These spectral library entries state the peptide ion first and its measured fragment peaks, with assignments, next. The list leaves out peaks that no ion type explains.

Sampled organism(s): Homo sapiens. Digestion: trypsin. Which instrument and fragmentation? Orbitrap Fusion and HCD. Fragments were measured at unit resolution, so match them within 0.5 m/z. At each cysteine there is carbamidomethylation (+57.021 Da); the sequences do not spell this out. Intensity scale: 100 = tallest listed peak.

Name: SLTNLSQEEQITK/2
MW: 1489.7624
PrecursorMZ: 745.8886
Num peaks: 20
129.01 11 y1-H2O
130.09 12 y1-NH3
147.20 18 y1
173.18 34 a2
201.06 33 b2
248.16 19 y2
361.24 14 y3
398.17 18 b4-H2O
489.21 11 y4
529.30 19 b5
599.38 11 b6-NH3
618.26 17 y5
646.04 22 y11^2
875.39 17 y7
962.48 100 y8
963.43 26 y8 iso1
1075.55 29 y9
1076.60 13 y9 iso1
1189.56 13 y10
1290.67 28 y11
Chance of being right: 0.99

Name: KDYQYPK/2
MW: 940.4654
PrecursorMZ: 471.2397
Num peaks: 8
129.11 71 y1-H2O
136.07 100 immonium Y
147.08 43 y1
244.11 39 y2 or b2
462.36 26 prec-H2O^2
535.33 95 y4
536.33 41 y4 iso1
698.40 38 y5 or b5
Chance of being right: 0.90

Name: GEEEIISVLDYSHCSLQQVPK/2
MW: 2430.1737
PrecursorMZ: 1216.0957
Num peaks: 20
226.11 17 y2-H2O
244.14 100 y2
343.21 22 y3
445.10 38 b4
540.22 13 b5-H2O
558.19 54 b5
599.34 14 y5
671.26 20 b6
799.41 13 y7
839.27 13 b8-H2O
881.24 37 y15^2
937.29 15 y16^2
1183.54 20 y10
1184.62 16 y10 iso1
1207.88 33 prec-NH3^2
1461.60 15 y12
1574.66 19 y13
1575.73 20 y13 iso1
1760.80 14 y15
1761.71 18 y15 iso1
Chance of being right: 0.99